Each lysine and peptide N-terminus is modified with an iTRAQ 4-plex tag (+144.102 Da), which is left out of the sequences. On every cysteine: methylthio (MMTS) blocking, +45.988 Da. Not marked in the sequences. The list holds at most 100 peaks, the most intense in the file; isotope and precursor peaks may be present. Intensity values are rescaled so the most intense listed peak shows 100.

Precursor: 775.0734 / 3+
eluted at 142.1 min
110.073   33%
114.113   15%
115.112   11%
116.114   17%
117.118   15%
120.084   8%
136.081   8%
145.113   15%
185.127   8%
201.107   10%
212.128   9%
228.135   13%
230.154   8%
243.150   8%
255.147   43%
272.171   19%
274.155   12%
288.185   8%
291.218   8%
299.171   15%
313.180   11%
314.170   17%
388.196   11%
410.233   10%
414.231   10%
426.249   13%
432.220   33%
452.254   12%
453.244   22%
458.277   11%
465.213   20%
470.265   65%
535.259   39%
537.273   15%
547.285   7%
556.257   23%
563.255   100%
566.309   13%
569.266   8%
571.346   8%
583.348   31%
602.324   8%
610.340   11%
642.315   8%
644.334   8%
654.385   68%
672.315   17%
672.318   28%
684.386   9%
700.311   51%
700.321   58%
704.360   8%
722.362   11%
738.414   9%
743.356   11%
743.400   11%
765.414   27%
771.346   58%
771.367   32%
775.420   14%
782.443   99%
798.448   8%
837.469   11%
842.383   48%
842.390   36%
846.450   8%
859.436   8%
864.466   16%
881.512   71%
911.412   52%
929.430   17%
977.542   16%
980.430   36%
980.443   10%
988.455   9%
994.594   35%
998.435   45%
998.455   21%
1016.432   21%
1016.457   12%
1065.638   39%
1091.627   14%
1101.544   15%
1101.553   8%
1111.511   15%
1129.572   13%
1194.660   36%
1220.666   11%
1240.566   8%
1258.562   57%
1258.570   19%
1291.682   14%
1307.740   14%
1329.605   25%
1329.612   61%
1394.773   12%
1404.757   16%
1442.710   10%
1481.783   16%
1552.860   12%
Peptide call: ETGMHAASSLEALVQALPTPR
Probability correct: 0.99
Modified residues: only the fixed ones | Molecular formula: C97[13C]3H167N28[15N]O32S | Mass error: -6.0 ppm | Explained intensity: 62% | Cleavages seen: 17 of 20 | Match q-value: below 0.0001 | Protein: Decarboxylating 6-phosphogluconate dehydrogenase (gnd, A0A2W1K026) | Protein positions: 45-65 | Taxon: Acidithiobacillus ferrooxidans | Precursor neutral mass: 2322.198 Da | Stretches of unproven order: T2-G3, P18-T19, P20-R21
Marked peaks: 563.255 = b_4, 782.443 = y_7, 881.512 = y_8, 654.385 = y_6, 470.265 = y_4, 1329.612 = b_12, 700.321 = b_5, 911.412 = b_8-H2O, 255.147 = y_2-NH3, 535.259 = a_4, 1065.638 = y_10, 1194.660 = y_11, 842.390 = b_7, 994.594 = y_9, 432.220 = b_3, 110.073 = imm(H), 771.367 = b_6, 583.348 = y_5, 672.318 = a_5, 765.414 = y_7-NH3, 556.257 = b_10-H2O++, 453.244 = y_4-NH3, 998.455 = b_9-H2O, 465.213 = b_8++, 272.171 = y_2, 1258.570 = b_11, 314.170 = internal-LEA, 116.114 = tag reporter, 929.430 = b_8, 299.171 = internal-VQA, 114.113 = tag reporter, 117.118 = tag reporter, 1111.511 = b_10-H2O, 1307.740 = y_12, 1016.457 = b_9, 1552.860 = y_15, 1394.773 = y_13, 452.254 = y_4-H2O, 274.155 = b_1, 115.112 = tag reporter, 743.356 = a_6, 410.233 = internal-QALP, 1442.710 = b_13, 988.455 = a_9, 1240.566 = b_11-H2O, 185.127 = internal-AL

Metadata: The origin of the sample is Acidithiobacillus ferrooxidans ATCC 53993. Proteolysis was carried out with trypsin. Mass spectrometer used: TripleTOF 5600.